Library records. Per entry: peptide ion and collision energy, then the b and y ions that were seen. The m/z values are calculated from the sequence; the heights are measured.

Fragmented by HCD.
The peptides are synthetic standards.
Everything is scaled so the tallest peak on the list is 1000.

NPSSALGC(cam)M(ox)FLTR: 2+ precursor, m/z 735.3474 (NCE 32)
m=175.119;h=170 <y1>
m=212.103;h=460 <b2>
m=276.167;h=140 <y2>
m=299.135;h=80 <b3>
m=386.167;h=20 <b4>
m=389.251;h=100 <y3>
m=457.204;h=90 <b5>
m=507.249;h=60 <y8++>
m=536.319;h=110 <y4>
m=570.288;h=50 <b6>
m=678.326;h=150 <y12++>
m=683.354;h=80 <y5>
m=843.385;h=150 <y6>
m=900.407;h=1000 <y7>
m=1013.491;h=510 <y8>
m=1084.528;h=230 <y9>
m=1171.560;h=430 <y10>
m=1258.592;h=190 <y11>

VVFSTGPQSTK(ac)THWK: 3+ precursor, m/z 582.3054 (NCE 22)
m=199.144;h=140 <b2>
m=346.213;h=10 <b3>
m=577.801;h=20 <y9++>
m=606.312;h=40 <y10++>
m=656.836;h=60 <y11++>
m=700.352;h=130 <y12++>
m=773.886;h=1000 <y13++>
m=823.420;h=60 <y14++>

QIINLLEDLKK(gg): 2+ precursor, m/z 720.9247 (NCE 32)
m=242.150;h=600 <b2>
m=261.156;h=410 <y1>
m=355.234;h=160 <b3>
m=389.251;h=560 <y2>
m=469.277;h=140 <b4>
m=502.335;h=530 <y3>
m=582.361;h=110 <b5>
m=600.353;h=40 <y9++>
m=617.362;h=380 <y4>
m=695.445;h=20 <b6>
m=746.404;h=670 <y5>
m=859.488;h=1000 <y6>
m=939.515;h=40 <b8>
m=972.572;h=400 <y7>
m=1052.599;h=20 <b9>
m=1086.615;h=780 <y8>
m=1199.699;h=760 <y9>
m=1312.783;h=40 <y10>